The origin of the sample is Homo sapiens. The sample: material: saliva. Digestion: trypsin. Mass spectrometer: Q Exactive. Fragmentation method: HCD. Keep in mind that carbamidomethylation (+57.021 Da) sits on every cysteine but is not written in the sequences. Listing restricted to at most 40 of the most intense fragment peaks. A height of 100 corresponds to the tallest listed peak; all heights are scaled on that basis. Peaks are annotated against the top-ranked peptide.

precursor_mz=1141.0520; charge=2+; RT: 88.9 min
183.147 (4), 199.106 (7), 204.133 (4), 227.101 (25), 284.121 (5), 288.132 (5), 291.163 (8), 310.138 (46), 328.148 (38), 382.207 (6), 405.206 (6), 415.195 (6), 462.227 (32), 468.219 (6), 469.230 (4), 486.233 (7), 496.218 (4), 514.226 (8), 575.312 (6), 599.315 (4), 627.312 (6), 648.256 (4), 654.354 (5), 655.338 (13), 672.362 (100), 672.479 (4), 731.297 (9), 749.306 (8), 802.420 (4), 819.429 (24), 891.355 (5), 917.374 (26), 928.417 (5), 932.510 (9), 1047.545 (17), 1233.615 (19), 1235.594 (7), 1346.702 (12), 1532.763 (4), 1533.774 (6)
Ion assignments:
| m/z | ion |
|---|---|
| 199.106 | internal PE-CO |
| 204.133 | y2 |
| 227.101 | internal PE |
| 288.132 | internal TW |
| 291.163 | y3 |
| 310.138 | internal PET-H2O |
| 328.148 | internal PET |
| 382.207 | internal PIGN |
| 405.206 | y4 |
| 415.195 | internal LWD |
| 462.227 | y5 |
| 514.226 | internal PETW |
| 575.312 | y6 |
| 627.312 | internal PETWL |
| 648.256 | b5 |
| 654.354 | y7-H2O |
| 655.338 | y7-NH3 |
| 672.362 | y7 |
| 731.297 | b6-H2O |
| 749.306 | b6 |
| 819.429 | y8 |
| 917.374 | b7-H2O |
| 932.510 | y9 |
| 1047.545 | y10 |
| 1233.615 | y11 |
| 1346.702 | y12 |
| 1532.763 | y13 |
| 1533.774 | y13 M+1 |
Putative IDs:
1) [-17.0265]-QYFPETWLWDLFPIGNSGK [confident, 99%]
Formula: C112H149N23O29 | Theoretical neutral mass: 2280.0892 Da | Error: +0.1 ppm | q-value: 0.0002 | Protein's organism: Homo sapiens | Measured neutral mass: 2280.089 Da